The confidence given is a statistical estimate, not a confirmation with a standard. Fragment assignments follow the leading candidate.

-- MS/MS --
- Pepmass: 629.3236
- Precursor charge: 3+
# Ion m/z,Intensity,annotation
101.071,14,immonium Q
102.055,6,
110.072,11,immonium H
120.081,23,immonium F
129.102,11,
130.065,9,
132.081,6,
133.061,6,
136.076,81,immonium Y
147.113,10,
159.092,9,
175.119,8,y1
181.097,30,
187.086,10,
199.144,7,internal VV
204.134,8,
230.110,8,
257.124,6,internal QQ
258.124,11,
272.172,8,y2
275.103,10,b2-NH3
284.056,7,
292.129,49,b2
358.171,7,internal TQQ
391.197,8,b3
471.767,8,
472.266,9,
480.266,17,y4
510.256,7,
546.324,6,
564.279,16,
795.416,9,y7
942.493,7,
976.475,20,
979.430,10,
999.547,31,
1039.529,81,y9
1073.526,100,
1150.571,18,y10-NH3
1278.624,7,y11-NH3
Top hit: YQVVTQQPFSLDHAPR
Chance of being right: 0.99
Modified residues: none | Elemental formula: C85H128N24O25 | Theoretical neutral mass: 1884.9482 Da | Bonds covered: 7 of 15 | Protein's organism: Danio rerio | Precursor neutral mass: 1884.949 Da

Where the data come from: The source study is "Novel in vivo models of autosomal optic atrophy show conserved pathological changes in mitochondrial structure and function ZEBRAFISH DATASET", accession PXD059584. Species: Danio rerio. 25 larval heads lysed in LYSE buffer with beads and sonication; iST kit (PreOmics) digestion; C18 nano-LC (Ultimate 3000 RSLCnano) on Q Exactive, HCD; MaxQuant label-free quantification. Sample conditions: material: larval heads. Digestion protease: trypsin. What were the spectra measured on? Q Exactive. Multiply charged fragments may be listed at their singly charged m/z, since the data were charge-deconvoluted.